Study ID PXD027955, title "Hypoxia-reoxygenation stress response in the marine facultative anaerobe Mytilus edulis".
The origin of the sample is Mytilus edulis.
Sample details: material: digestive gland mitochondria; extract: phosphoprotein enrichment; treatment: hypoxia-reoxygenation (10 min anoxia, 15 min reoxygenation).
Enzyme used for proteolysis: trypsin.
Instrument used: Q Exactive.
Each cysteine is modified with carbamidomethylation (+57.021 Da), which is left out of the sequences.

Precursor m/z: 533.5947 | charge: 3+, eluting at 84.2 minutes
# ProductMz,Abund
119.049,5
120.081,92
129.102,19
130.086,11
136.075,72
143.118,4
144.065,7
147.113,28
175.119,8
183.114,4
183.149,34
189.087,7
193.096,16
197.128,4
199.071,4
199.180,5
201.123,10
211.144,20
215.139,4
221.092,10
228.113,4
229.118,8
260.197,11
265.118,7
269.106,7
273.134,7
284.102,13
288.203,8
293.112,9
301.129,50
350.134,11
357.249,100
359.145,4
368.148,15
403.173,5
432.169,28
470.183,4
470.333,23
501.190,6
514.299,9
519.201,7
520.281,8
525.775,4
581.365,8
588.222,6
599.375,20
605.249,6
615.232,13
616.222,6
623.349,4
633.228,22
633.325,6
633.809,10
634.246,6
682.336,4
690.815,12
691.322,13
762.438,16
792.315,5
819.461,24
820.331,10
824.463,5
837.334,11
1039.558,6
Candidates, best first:
1. YHMSNFGYEIPIK | 0.99
Molecular formula: C75H107N17O20S
Matched intensity: 72%
Order not fixed by the main ion series: Y1-H2, N5-F6
Marked peaks: 120.081 F immonium; 129.102 y1-H2O; 130.086 y1-NH3; 136.075 Y immonium; 147.113 y1; 183.149 internal IP-CO; 193.096 internal GY-CO; 211.144 internal IP; 221.092 internal GY; 260.197 y2; 265.118 internal YE-CO; 269.106 internal HM; 273.134 a2; 293.112 internal YE; 301.129 b2; 350.134 internal GYE; 357.249 y3; 432.169 b3; 470.183 internal HMSN; 470.333 y4; 501.190 b4-H2O; 519.201 b4; 581.365 y5-H2O; 599.375 y5; 615.232 b5-H2O; 616.222 b5-NH3; 762.438 y6; 819.461 y7; 837.334 b7